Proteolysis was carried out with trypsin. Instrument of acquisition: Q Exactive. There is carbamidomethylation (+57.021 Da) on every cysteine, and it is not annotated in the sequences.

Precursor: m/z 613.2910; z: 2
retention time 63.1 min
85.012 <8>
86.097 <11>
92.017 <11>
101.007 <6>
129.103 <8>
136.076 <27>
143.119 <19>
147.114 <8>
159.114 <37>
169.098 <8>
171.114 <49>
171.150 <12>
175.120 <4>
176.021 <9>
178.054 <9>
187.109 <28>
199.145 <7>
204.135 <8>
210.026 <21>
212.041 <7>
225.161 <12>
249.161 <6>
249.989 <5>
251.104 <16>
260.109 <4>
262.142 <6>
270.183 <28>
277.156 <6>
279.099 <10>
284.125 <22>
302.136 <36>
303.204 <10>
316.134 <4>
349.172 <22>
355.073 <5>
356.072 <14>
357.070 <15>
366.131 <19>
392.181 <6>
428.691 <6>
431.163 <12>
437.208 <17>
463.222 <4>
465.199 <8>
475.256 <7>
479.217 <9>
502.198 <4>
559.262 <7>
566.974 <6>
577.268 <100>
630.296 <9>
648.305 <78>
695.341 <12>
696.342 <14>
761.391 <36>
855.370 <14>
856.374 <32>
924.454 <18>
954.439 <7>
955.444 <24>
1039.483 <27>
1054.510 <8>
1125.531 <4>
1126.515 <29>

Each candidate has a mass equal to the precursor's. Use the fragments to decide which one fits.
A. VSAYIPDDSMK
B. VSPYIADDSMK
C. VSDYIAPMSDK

It's C: VSDYIAPMSDK. The counts of b and y ions that match are 4 for A, 4 for B and 12 for C.

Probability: 0.99
Annotated peaks:
86.097	imm. L/I
129.103	y_1-H2O
136.076	imm. Y
147.114	y_1
159.114	a_2
169.098	b_2-H2O
187.109	b_2
249.161	YI-CO internal
251.104	DY-CO internal
262.142	y_2
277.156	YI internal
279.099	DY internal
284.125	b_3-H2O
302.136	b_3
316.134	PMS internal
349.172	y_3
366.131	SDY internal
392.181	DYI internal
431.163	PMSD internal
437.208	a_4
463.222	DYIA internal
465.199	b_4
479.217	SDYI internal
559.262	y_5-H2O
577.268	y_5
630.296	y_6-H2O
648.305	y_6
761.391	y_7
924.454	y_8
1039.483	y_9
1126.515	y_10
Another precursor seems to contribute: VAVVCGYGDVGK, charge 2, m/z 612.31; its peaks: b_2 171.114, y_2 204.135, b_3 270.183, y_3 303.204, y_5 475.256, y_7 695.341, y_8 855.370, y_9 954.439